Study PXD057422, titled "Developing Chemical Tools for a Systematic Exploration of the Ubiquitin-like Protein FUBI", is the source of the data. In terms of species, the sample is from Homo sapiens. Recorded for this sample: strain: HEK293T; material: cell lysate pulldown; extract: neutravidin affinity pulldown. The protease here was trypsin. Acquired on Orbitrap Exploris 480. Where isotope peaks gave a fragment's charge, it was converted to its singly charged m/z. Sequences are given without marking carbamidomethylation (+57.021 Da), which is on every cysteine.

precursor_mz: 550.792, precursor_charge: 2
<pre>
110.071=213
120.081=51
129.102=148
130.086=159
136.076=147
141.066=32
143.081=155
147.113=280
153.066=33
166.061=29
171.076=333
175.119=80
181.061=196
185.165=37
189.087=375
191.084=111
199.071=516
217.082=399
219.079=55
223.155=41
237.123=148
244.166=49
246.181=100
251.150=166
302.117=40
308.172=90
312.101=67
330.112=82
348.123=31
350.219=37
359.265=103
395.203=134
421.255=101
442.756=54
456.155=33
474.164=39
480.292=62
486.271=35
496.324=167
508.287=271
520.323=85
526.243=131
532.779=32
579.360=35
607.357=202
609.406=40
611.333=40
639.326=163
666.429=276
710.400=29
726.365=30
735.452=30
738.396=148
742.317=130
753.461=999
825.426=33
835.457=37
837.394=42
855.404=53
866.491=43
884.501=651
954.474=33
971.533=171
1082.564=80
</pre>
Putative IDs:
  [Acetyl]-SSMSGLHLVK (prob. 0.80)
Fragment matches:
147.113 → y1
246.181 → y2
359.265 → y3
496.324 → y4
609.406 → y5
666.429 → y6
753.461 → y7
884.501 → y8
442.756 → y8(2+)
971.533 → y9
486.271 → y9(2+)
217.082 → b2
348.123 → b3
742.317 → b7
855.404 → b8
954.474 → b9
129.102 → y1-H2O
130.086 → y1-NH3
735.452 → y7-H2O
866.491 → y8-H2O
199.071 → b2-H2O
330.112 → b3-H2O
474.164 → b5-H2O
837.394 → b8-H2O
189.087 → a2
191.084 → internal SM-CO
219.079 → internal SM
223.155 → internal LH-CO
251.150 → internal LH
308.172 → internal GLH
350.219 → internal HLV
395.203 → internal SGLH
421.255 → internal GLHL
110.071 → immonium H